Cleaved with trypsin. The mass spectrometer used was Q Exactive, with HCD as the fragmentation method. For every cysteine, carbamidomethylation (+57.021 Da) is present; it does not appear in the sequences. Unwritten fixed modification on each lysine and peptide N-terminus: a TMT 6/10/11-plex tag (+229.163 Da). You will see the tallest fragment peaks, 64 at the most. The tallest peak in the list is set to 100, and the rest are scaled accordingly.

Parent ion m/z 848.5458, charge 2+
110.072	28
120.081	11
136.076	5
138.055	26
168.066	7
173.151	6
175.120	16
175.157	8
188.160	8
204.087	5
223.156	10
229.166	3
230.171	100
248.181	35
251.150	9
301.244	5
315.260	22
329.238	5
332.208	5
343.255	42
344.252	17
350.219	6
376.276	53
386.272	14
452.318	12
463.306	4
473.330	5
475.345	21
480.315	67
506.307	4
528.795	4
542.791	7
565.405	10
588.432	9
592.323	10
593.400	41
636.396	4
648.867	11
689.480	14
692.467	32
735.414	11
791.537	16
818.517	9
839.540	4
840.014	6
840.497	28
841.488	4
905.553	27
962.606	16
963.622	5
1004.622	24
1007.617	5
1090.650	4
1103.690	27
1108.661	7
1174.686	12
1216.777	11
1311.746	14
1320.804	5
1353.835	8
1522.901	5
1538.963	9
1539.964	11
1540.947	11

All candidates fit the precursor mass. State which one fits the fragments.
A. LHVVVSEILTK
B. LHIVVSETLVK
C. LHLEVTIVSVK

Choice B, LHIVVSETLVK. Count the b and y ions that match: 6 for A, 18 for B and 9 for C.

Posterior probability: 99%
Peak labels: {"110.072": "immonium H", "223.156": "internal HI-CO", "230.171": "whole tag", "251.150": "internal HI", "315.260": "a1+", "343.255": "b1+", "350.219": "internal HIV", "376.276": "y1+", "452.318": "a2+", "475.345": "y2+", "480.315": "b2+", "565.405": "a3+", "588.432": "y3+", "593.400": "b3+", "689.480": "y4+", "692.467": "b4+", "791.537": "b5+", "818.517": "y5+", "839.540": "parent-H2O++", "905.553": "y6+", "1004.622": "y7+", "1007.617": "b7+", "1090.650": "b8-H2O+", "1103.690": "y8+", "1108.661": "b8+", "1216.777": "y9+", "1320.804": "b10+", "1353.835": "y10+"}